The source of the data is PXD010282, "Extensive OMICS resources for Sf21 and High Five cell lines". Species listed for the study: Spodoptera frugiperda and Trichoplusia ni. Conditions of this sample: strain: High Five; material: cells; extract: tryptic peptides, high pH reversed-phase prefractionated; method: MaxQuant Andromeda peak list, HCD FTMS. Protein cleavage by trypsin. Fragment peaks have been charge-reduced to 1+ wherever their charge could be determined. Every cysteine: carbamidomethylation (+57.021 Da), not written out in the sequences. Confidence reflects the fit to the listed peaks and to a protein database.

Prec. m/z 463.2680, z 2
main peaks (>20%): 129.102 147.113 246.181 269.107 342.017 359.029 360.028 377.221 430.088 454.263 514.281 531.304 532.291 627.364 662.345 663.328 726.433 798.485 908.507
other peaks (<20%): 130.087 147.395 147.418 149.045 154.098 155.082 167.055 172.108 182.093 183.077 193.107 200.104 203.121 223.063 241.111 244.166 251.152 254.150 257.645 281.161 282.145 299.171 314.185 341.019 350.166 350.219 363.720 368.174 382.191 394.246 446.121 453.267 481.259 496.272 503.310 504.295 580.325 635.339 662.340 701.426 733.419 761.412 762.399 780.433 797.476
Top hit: QAVIHMVK
Posterior probability: 99%
Formula: C41H72N12O10S
Monoisotopic mass: 924.5215 Da
Error: -0.1 ppm
Cleavages seen: 7 of 7
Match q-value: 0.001
Residues whose order the peaks leave open: none
Peak identities:
129.102: y(1)-H2O
130.087: y(1)-NH3
147.113: y(1)
172.108: a(2)
182.093: b(2)-H2O
183.077: b(2)-NH3
200.104: b(2)
241.111: HM-CO internal
246.181: y(2)
251.152: IH internal
257.645: y(4)²⁺
269.107: HM internal
281.161: b(3)-H2O
282.145: b(3)-NH3
299.171: b(3)
314.185: y(5)²⁺
350.219: VIH internal
363.720: y(6)²⁺
368.174: HMV internal
377.221: y(3)
382.191: IHM internal
394.246: b(4)-H2O
454.263: precursor-H2O²⁺
481.259: VIHM internal
496.272: y(4)-H2O
514.281: y(4)
531.304: b(5)-H2O
532.291: b(5)-NH3
627.364: y(5)
662.345: b(6)-H2O
663.328: b(6)-NH3
726.433: y(6)
761.412: b(7)-H2O
762.399: b(7)-NH3
797.476: y(7)